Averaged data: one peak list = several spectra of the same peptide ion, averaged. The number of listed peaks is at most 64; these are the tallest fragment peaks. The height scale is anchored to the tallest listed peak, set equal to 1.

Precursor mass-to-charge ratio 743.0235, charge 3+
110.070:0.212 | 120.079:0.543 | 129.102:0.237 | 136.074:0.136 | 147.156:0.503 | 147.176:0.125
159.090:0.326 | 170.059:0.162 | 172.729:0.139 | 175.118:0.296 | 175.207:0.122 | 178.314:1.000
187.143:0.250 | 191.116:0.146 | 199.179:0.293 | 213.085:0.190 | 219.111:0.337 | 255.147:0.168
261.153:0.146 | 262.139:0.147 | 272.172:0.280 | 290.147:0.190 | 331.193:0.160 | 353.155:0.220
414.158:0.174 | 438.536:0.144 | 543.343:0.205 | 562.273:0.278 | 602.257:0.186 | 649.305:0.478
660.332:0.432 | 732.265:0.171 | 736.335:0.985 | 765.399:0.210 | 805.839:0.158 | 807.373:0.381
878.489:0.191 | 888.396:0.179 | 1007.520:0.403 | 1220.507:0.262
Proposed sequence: WLSQHILEPDSNASSQQMR (high)
Mods: none
Formula: C94H147N29O32S
Monoisotopic mass: 2226.0488 Da
Backbone bonds with an ion: 8 of 18
Residues whose order the peaks leave open: W1-I6, P9-N12, Q16-M18
Peak annotations: y1 at 175.118, y4 at 562.273, y5 at 649.305, y6 at 736.335, y7 at 807.373, b6 at 765.399, b7 at 878.489, b8 at 1007.520, y11-NH3++ at 602.257, a2 at 272.172, internal PD at 213.085, internal SQH at 353.155, internal PDSN at 414.158, immonium H at 110.070, immonium W at 159.090

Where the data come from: Taxon: Escherichia coli. Fragmentation was carried out by HCD.